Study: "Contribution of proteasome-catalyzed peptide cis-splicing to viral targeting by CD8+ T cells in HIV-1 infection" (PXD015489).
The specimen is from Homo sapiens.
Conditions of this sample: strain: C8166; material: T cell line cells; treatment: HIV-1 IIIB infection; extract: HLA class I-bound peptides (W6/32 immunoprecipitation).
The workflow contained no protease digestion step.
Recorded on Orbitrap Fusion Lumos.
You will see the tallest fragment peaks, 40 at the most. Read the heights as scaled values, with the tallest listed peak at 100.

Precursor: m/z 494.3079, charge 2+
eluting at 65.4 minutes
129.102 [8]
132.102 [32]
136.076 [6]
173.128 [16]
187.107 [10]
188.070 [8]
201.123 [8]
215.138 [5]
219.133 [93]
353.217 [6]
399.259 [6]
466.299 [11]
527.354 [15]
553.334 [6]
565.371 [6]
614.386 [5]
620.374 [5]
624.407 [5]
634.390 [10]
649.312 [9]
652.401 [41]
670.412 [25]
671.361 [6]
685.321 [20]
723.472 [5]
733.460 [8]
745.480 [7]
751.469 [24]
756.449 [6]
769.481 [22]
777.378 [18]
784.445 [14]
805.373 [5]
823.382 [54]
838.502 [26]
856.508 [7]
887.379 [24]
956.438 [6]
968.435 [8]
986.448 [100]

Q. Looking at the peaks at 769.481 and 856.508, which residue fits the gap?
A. Between the peaks lies a gap of 87.027, matching serine (S), for which the residue mass is 87.032.

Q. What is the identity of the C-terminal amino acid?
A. The residue is leucine or isoleucine (L/I).

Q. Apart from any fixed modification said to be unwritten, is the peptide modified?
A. No.

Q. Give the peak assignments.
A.
132.102	y1 +L
219.133	y2 +S
745.480	y7
670.412	b6
769.481	b7 +V
856.508	b8 +S
201.123	y2-H2O
399.259	y4-H2O
353.217	b3-H2O
466.299	b4-H2O
553.334	b5-H2O
652.401	b6-H2O
751.469	b7-H2O
838.502	b8-H2O
215.138	a2
187.107	int. SV

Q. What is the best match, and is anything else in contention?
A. ELKLSVVSL
Match confidence: 0.99

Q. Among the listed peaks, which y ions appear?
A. y1, y2 and y7.

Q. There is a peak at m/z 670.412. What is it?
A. That peak, m/z 670.412, is b6: the first 6 residues (ELKLSV), charge 1+.

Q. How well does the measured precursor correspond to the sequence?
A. +0.1 ppm, based on a calculated m/z of 494.3079.

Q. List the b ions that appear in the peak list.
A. b6, b7 and b8.